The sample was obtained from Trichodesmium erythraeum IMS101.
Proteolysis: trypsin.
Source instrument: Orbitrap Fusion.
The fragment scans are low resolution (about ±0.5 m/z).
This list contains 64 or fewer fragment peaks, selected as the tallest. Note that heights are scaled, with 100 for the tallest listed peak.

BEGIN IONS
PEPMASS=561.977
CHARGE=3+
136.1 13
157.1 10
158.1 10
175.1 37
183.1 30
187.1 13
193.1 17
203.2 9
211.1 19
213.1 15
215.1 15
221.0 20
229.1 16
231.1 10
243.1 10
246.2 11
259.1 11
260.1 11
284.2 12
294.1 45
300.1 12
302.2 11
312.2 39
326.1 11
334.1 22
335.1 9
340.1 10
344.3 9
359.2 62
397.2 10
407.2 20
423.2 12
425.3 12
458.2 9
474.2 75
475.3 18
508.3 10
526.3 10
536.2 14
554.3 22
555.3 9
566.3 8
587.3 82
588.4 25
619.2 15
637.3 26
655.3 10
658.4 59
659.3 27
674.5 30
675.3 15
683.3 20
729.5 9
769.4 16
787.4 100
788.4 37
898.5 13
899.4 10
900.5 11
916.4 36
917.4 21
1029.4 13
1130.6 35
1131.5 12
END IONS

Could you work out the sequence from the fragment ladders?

The precursor's neutral mass is 1682.909 Da, given m/z 561.977 and charge 3+.

In the y series, reading runs from the C-terminus and begins at water plus a proton (19.018):
y1 175.1: +156.1 = R
y2 246.2: +71.1 = A
y3 359.2: +113.0 = L/I
y4 474.2: +115.0 = D
y5 587.3: +113.1 = L/I
y6 658.4: +71.1 = A
y7 787.4: +129.0 = E
y8 916.4: +129.0 = E
y9 1029.4: +113.0 = L/I
y10 1130.6: +101.2 = T
Last y -> MH+ (whole peptide): 553.3 = an open gap

The b series is read from the N-terminus and starts from a proton (1.007):
b2 231.1: +230.1 = a gap consistent with D + D, or E + T, or M + V
b3 344.3: +113.2 = L/I
b5 554.3: +210.0 = a gap consistent with L/I + P
b6 655.3: +101.0 = T

These singly charged ions give only part of the sequence: [230.1 Da]L[210.0 Da]TLEEALDLAR. L stands for leucine or isoleucine, which have the same mass.

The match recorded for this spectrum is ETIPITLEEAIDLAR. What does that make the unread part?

ET accounts for the 230.1 gap (calc. 230.090).
PI accounts for the 210.0 gap (calc. 210.137).
Whole peptide: calculated 1682.909 Da, measured 1682.909.

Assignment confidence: confident, 99%
Fragment ions: y7 = 787.4, y5 = 587.3, y4 = 474.2, y3 = 359.2, y6 = 658.4, y5^2 = 294.1, y7 13C = 788.4, y1 = 175.1, y8 = 916.4, y10 = 1130.6, y6 13C = 659.3, b6-18 = 637.3, y5 13C = 588.4, b5 = 554.3, y8 13C = 917.4, y4 13C = 475.3, y2-17 = 229.1, b2-18 = 213.1, b5-18 = 536.2, y8-18 = 898.5, y9 = 1029.4, y10 13C = 1131.5, b4-18 = 423.2, b3-18 = 326.1, y2 = 246.2, a5 = 526.3, b6 = 655.3, y1-18 = 157.1, b2 = 231.1, b3 = 344.3, b5 13C = 555.3, y10^2 = 566.3